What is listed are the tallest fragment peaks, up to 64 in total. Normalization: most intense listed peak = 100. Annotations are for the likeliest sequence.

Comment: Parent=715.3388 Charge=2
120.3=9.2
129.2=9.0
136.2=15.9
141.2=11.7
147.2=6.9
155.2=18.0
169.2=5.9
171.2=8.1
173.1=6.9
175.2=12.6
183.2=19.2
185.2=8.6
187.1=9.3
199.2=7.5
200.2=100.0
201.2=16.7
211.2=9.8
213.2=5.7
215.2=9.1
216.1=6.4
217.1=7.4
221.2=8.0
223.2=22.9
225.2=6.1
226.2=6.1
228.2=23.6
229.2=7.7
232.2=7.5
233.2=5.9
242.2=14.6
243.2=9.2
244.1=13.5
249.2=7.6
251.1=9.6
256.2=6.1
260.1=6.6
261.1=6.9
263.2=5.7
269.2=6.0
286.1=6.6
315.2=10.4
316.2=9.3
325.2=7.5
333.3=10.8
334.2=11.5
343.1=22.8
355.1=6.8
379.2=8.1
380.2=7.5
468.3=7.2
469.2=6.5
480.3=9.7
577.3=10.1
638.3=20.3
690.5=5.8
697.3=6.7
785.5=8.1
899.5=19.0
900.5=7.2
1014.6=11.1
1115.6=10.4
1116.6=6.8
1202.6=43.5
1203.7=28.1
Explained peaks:
  120.3 immonium F
  175.2 y1
  200.2 a2
  211.2 b2-17
  215.2 y2-17
  228.2 b2
  232.2 y2
  315.2 b3
  379.2 y3
  480.3 y4
  638.3 y6
  785.5 y7
  899.5 y8
  900.5 y8 iso1
  1014.6 y9
  1115.6 y10
  1116.6 y10 iso1
  1202.6 y11
  1203.7 y11 iso1
Call: NISTDNFGTTFGR
Confidence: confident
Modifications: none
Chemical formula: C61H92N18O22
Calculated monoisotopic mass: 1428.6634 Da
Precursor mass error: -0.2 ppm
Intensity explained: 45%
Bond coverage: 10 of 12
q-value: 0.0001
Protein match: Ribosome production factor 2 homolog (LOC551311, A0A7M7L252)
Position in protein: 253-265
Taxon: Apis mellifera
Precursor neutral mass: 1428.663 Da
Order taken from the database: N1-I2, G8-T9

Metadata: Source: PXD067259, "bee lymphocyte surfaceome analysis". Source species: Apis mellifera. The sample: material: hemocytes; extract: cell-surface tryptic shaving peptides. Proteins were digested with trypsin. Setup: Orbitrap Exploris 240, HCD. Fragments were measured at unit resolution, so match them within 0.5 m/z.